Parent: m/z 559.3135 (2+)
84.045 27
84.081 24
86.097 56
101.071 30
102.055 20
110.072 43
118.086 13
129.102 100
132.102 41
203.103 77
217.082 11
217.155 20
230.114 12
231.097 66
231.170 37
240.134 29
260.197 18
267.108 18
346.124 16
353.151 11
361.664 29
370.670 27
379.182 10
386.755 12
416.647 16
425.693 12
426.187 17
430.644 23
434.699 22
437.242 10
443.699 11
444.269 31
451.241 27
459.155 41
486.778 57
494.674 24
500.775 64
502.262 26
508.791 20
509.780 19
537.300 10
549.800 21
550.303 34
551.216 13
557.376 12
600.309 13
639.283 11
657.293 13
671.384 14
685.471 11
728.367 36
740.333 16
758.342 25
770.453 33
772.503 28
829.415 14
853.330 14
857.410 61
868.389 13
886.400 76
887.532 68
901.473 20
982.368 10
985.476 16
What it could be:
1) TEDSKRIAVV | confident
Matched intensity: 37%
From protein: WD repeat-containing protein 1 (WDR1, O75083)
Protein positions: 111-120
Species: Homo sapiens
Observed mass: 1116.612 Da
Residues the ladder does not order: R6-A8
Ions assigned: {"Imm-E-H2O": 84.05, "Imm-K-NH3": 84.08, "Imm-L/I": 86.10, "Imm-E": 102.06, "y1": 118.09, "a2": 203.10, "y2": 217.16, "b2": 231.10, "b3": 346.12, "y7 2+": 386.76, "y8 2+": 444.27, "b8 2+": 451.24, "b9 2+": 500.78, "y9 2+": 508.79, "p-H2O 2+": 550.30, "y5": 557.38, "y6": 685.47, "y7": 772.50, "y8": 887.53, "b8": 901.47}

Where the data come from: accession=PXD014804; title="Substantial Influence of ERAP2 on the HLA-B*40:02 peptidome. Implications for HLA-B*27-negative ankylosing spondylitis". This one is from Homo sapiens. Conditions of this sample: strain: HMy2.C1R transfected with HLA-B*40:02; material: B lymphoblastoid cells; extract: HLA class I-bound peptides (W6/32 immunoaffinity, acid elution). Protease: none. Instrument used: Q Exactive. Fragmentation used: HCD.